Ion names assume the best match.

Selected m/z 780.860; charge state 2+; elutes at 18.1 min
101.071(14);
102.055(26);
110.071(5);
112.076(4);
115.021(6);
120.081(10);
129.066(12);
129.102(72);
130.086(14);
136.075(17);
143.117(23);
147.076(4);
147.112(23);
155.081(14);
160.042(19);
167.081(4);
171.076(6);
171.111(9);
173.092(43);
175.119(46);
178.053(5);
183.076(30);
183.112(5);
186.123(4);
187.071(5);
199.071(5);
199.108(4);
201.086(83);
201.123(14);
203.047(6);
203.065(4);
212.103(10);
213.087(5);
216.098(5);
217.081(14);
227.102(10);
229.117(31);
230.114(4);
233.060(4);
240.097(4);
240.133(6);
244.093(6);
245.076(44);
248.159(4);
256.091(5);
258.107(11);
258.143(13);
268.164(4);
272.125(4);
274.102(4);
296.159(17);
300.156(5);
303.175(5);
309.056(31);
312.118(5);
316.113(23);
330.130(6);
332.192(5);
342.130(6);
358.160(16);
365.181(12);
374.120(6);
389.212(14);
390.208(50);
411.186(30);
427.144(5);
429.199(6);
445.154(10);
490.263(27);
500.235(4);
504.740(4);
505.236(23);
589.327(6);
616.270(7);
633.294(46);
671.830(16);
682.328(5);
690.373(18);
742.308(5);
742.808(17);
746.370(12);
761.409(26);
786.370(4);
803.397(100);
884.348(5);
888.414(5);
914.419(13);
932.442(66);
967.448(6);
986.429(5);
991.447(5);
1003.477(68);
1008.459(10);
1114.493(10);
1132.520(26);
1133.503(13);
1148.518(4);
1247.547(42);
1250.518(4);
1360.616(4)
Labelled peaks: imm. Q = 101.07; a1 = 102.06; internal GL-CO = 143.12; internal GL = 171.11; a2 = 173.09; y1 = 175.12; b2-H2O = 183.08; internal EG = 187.07; b2 = 201.09; internal LD-CO = 201.12; internal DS = 203.07; internal SQ = 216.10; internal DE-CO = 217.08; internal LD = 229.12; internal AEG-H2O = 240.10; internal QD = 244.09; internal DE = 245.08; internal AEG = 258.11; b3-H2O = 296.16; internal ALD = 300.16; y2 = 303.18; internal EAE-H2O = 312.12; internal DEA = 316.11; internal EAE = 330.13; internal LDE = 358.16; y3 = 390.21; b4-H2O = 411.19; b4 = 429.20; internal DEAE = 445.15; y4 = 505.24; y5-NH3 = 616.27; y5 = 633.29; y6 = 746.37; y7-NH3 = 786.37; y7 = 803.40; y8 = 932.44; y9 = 1003.48; y10 = 1132.52; y11 = 1247.55
First choice: EALDEAEGLQDSQR
Confidence: 0.99
Other candidates: none found
Bonds covered: 12 of 13; Order not fixed by the main ion series: E1-A2

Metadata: Taxon: Homo sapiens. Conditions of this sample: run type: fraction series; material: post-mortem brain tissue; clinical group: dementia; fraction: ERLIC fraction 17. Fragmentation type: HCD.